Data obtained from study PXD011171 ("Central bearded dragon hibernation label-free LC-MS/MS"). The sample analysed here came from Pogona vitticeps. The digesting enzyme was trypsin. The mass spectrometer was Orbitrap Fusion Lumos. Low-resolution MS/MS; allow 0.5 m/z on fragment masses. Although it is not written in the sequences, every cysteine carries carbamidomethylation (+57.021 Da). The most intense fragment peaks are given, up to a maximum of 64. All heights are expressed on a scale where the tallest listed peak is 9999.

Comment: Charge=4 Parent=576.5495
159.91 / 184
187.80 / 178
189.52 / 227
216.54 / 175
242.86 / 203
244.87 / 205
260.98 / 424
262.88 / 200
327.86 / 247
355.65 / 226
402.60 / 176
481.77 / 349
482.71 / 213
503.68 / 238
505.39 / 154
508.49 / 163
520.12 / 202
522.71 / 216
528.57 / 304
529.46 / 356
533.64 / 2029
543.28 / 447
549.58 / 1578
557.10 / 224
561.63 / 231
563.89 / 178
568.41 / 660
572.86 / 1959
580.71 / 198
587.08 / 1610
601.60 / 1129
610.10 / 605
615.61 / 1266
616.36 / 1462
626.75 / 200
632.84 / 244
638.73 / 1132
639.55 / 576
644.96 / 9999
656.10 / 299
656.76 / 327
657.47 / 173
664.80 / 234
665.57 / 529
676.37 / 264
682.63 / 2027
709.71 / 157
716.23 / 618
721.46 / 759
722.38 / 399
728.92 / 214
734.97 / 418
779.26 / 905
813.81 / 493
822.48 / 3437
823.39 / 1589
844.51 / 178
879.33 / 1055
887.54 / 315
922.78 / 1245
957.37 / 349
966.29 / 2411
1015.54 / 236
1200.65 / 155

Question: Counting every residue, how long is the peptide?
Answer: Length: 22 residues.

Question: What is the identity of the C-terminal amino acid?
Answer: Arginine, written R.

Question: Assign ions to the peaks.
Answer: {"y(8)": 887.54, "y(9)": 1015.54, "y(11)": 1200.65, "y(12) 2+": 664.80, "y(13) 2+": 721.46, "y(14) 2+": 779.26, "y(15) 2+": 822.48, "y(16) 2+": 879.33, "y(17) 2+": 922.78, "y(17) 3+": 615.61, "y(18) 2+": 966.29, "b(13) 2+": 644.96}

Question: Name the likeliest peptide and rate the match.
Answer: TGTISSISDLQGKKSCHTGLGR, near certain

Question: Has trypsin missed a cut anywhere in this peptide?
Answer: 2 skipped, after K13 and K14.

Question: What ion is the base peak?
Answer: The ion observed at m/z 644.96 is b(13) 2+. It represents the first 13 residues (TGTISSISDLQGK), charge 2+.

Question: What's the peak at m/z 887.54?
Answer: The peak at m/z 887.54 belongs to y(8), i.e. the last 8 residues (SCHTGLGR), charge 1+.